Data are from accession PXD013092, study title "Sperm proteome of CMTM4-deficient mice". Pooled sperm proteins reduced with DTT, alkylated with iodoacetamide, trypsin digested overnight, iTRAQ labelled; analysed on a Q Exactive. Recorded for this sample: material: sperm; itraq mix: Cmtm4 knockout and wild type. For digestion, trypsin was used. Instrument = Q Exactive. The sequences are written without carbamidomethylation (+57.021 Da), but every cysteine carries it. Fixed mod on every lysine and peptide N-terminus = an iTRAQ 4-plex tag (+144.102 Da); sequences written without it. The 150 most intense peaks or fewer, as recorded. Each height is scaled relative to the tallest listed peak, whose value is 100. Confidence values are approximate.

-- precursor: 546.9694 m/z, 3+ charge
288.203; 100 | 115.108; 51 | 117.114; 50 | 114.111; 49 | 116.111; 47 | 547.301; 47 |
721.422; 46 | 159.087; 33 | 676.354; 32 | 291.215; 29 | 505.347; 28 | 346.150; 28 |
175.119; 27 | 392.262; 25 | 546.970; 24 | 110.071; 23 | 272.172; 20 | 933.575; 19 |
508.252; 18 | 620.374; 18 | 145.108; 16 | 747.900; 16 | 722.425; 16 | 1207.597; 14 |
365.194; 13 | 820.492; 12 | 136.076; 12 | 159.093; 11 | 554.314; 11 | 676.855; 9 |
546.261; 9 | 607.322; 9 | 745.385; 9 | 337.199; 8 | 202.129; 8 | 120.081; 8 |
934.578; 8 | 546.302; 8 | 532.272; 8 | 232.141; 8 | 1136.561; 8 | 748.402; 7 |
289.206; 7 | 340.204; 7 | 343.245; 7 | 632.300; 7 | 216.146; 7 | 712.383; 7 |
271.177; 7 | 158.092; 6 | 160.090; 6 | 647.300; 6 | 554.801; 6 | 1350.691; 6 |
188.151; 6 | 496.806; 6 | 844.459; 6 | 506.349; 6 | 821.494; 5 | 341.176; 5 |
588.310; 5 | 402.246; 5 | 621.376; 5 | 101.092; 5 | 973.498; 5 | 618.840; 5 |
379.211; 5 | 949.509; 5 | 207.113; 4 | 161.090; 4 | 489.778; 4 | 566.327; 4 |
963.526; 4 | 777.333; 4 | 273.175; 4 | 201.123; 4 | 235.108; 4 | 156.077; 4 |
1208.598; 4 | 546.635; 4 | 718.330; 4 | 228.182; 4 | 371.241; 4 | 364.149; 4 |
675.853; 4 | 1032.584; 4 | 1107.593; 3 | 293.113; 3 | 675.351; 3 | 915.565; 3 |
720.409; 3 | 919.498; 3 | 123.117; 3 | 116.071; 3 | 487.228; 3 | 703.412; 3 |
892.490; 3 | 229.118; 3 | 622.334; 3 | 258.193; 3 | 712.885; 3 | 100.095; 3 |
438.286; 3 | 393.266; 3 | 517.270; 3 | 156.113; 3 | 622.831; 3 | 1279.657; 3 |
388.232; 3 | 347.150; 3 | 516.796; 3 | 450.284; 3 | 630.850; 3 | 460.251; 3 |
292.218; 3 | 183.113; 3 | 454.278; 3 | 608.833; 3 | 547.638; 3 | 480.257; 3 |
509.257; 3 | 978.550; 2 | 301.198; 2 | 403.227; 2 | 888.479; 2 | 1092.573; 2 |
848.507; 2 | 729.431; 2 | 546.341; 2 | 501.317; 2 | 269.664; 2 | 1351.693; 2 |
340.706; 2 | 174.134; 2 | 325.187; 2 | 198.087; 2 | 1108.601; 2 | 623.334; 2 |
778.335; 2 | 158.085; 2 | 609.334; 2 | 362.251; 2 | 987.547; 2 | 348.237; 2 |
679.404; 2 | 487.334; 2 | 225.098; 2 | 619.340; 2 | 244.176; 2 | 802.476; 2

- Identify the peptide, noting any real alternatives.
    AYEVLKDEDLR, 99%

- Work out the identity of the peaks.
  114.111 is reporter ion, 115.108 is reporter ion, 116.111 is reporter ion, 117.114 is reporter ion, 136.076 is imm(Y), 145.108 is intact tag, 158.092 is y1-17, 175.119 is y1, 188.151 is a1, 216.146 is b1, 271.177 is y2-17, 288.203 is y2, 289.206 is y2 isotope, 379.211 is b2, 403.227 is y3, 460.251 is y6^2, 480.257 is a3, 496.806 is b6^2, 501.317 is internal-LKD, 508.252 is b3, 509.257 is b3 isotope, 516.796 is y7^2, 532.272 is y4, 546.970 is precursor^3, 547.301 is precursor^3 isotope, 547.638 is precursor^3 2nd isotope, 554.314 is b7^2, 566.327 is y8^2, 607.322 is b4, 618.840 is b8^2, 619.340 is b8^2 isotope, 622.334 is y9-17^2, 622.831 is y9-17^2 isotope, 623.334 is y9-17^2 2nd isotope, 630.850 is y9^2, 632.300 is internal-KDED, 647.300 is y5, 676.354 is b9^2, 676.855 is b9^2 isotope, 712.383 is y10^2, 712.885 is y10^2 isotope, 720.409 is b5, 919.498 is y6, 1032.584 is y7

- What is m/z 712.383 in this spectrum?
  m/z 712.383: y10^2, the last 10 residues (YEVLKDEDLR), charge 2+.

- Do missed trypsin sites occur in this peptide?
  1 altogether: after K6.